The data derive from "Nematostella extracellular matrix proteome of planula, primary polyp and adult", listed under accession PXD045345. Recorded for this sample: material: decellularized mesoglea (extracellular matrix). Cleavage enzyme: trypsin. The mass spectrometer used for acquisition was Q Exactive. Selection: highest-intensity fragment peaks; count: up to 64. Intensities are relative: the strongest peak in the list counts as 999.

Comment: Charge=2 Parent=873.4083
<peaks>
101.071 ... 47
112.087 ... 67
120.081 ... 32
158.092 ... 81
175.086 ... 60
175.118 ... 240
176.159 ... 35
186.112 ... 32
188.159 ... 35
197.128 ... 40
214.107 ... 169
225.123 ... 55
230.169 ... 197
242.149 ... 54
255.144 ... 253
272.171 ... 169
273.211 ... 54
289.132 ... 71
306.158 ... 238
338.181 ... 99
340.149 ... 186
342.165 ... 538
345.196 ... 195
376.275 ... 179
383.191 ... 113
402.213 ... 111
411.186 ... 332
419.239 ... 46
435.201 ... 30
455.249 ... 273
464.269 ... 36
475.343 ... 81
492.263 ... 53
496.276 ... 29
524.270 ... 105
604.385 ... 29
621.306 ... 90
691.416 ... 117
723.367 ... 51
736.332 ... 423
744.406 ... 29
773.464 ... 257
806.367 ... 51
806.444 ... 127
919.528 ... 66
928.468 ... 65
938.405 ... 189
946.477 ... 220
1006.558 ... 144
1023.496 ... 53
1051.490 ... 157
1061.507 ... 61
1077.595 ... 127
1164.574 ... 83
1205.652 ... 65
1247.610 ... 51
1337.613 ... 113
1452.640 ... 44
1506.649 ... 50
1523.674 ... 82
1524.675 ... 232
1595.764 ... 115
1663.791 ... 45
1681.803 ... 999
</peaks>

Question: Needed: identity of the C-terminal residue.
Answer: R, arginine.

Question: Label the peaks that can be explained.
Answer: 736.332 [b4] | 175.118 [y1] | 306.158 [y2] | 946.477 [y7-CH4SO] | 230.169 [whole tag] | 345.196 [b1] | 938.405 [b5] | 1051.490 [b6] | 1337.613 [y10-CH4SO] | 621.306 [b3] | 1164.574 [b7] | 158.092 [y1-NH3] | 289.132 [y2-NH3] | 112.087 [R-NH3 immonium] | 1061.507 [y8-CH4SO] | 1023.496 [a6] | 492.263 [b2] | 1247.610 [b8-CH4SO] | 464.269 [a2] | 120.081 [F immonium] | 435.201 [y3] | 744.406 [y6-CH4SO]

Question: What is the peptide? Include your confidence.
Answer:
  [+229.1629]-DFEDW[+15.9949]LLM[+15.9949]EMR (0.90)

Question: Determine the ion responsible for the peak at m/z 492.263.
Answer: What appears at m/z 492.263 is b2, namely the first 2 residues (DF), charge 1+.

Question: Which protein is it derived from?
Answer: Alpha actinin (NEMVEDRAFT_v1g206855, A7S4X0), residues 373 to 383 (shared; other genes: 1).

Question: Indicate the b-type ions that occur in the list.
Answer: b1, b2, b3, b4, b5, b6 and b7.

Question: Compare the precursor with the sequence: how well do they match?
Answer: Error in ppm: +1.0 (calculated m/z 873.4074).